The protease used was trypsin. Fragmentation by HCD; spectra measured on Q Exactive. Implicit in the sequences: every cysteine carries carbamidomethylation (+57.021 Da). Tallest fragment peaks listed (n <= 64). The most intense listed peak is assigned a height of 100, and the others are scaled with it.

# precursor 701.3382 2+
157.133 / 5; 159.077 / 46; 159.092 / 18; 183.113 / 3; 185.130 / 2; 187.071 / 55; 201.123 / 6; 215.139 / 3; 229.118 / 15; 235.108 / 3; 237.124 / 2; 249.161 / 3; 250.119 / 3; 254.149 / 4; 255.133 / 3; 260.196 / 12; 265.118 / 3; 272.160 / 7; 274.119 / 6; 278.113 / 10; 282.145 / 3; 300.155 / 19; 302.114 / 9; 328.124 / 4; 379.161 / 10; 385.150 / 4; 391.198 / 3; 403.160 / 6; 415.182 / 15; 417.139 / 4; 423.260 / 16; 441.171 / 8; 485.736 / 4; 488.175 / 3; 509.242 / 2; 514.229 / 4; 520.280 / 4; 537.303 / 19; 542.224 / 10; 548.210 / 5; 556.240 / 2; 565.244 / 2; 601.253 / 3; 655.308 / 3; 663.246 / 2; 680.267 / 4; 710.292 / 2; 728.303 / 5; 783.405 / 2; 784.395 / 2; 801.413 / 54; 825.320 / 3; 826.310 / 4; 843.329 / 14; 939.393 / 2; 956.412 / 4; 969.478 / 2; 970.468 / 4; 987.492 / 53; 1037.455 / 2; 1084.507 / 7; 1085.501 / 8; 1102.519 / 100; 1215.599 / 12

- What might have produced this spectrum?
  1. DAIDWTYNYIK 99%

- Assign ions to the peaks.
  - 157.133: AI-CO internal
- 159.077: a2
- 159.092: imm. W
- 185.130: AI internal
- 187.071: b2
- 201.123: ID-CO internal
- 229.118: ID internal
- 237.124: TY-CO internal
- 250.119: YN-CO internal
- 260.196: y2
- 265.118: TY internal
- 272.160: a3
- 274.119: DW-CO internal
- 278.113: YN internal
- 282.145: b3-H2O
- 300.155: b3
- 302.114: DW internal
- 379.161: TYN internal
- 385.150: DWT-H2O internal
- 391.198: NYI internal
- 403.160: DWT internal
- 415.182: b4
- 423.260: y3
- 485.736: y7-NH3(2+)
- 520.280: y4-NH3
- 537.303: y4
- 542.224: TYNY internal
- 565.244: WTYN internal
- 783.405: y6-H2O
- 801.413: y6
- 969.478: y7-H2O
- 970.468: y7-NH3
- 987.492: y7
- 1084.507: y8-H2O
- 1085.501: y8-NH3
- 1102.519: y8
- 1215.599: y9

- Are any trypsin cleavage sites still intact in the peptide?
  No site was missed.

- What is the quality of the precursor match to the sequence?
  We calculate m/z 701.3379, so the error is +0.4 ppm.

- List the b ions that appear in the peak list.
  b2, b3 and b4.